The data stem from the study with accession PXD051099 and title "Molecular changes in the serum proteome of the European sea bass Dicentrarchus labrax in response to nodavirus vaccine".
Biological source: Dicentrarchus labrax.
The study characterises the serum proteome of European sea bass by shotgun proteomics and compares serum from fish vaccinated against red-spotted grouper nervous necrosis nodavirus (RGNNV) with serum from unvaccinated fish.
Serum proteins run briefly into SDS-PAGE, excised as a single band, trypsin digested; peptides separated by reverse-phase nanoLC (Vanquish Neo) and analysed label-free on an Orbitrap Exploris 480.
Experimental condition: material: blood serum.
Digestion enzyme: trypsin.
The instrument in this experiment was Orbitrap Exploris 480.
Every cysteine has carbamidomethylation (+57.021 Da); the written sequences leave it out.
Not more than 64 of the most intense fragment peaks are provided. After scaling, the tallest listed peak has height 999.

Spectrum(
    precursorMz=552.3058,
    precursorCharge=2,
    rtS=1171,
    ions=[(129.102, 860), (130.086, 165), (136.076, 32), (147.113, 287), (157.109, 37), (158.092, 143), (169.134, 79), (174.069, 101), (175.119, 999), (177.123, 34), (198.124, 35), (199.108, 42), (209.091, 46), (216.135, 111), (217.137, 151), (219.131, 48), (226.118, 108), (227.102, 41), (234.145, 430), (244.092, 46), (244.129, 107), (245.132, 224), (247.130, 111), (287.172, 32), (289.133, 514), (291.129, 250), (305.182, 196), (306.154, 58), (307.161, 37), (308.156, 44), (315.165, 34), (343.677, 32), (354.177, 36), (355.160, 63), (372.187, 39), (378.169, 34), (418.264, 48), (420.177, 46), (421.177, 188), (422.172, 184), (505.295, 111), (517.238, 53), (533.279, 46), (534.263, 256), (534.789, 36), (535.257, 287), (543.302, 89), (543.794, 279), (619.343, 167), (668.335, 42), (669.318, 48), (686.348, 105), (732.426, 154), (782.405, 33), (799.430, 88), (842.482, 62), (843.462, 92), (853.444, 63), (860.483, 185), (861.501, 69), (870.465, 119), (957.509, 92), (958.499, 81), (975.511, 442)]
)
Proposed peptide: KDQLNSLASK 99%
Elemental formula: C46H82N14O17; Theoretical neutral mass: 1102.5982 Da; Precursor error: -1.1 ppm; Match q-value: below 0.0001
Labelled peaks: 129.102: y1-H2O | 975.511: y9 | 234.145: y2 | 147.113: y1 | 543.794: prec-NH3++ | 305.182: y3 | 860.483: y8 | 619.343: y6 | 130.086: y1-NH3 | 732.426: y7 | 870.465: b8 | 216.135: a2 | 505.295: y5 | 226.118: b2-H2O | 244.129: b2 | 686.348: b6 | 843.462: y8-NH3 | 543.302: prec-H2O++ | 799.430: b7 | 853.444: b8-NH3 | 355.160: b3-NH3 | 418.264: y4 | 669.318: b6-NH3 | 244.092: internal DQ | 668.335: b6-H2O | 227.102: b2-NH3 | 372.187: b3 | 354.177: b3-H2O | 315.165: internal LNS | 782.405: b7-NH3 | 287.172: y3-H2O | 343.677: b6++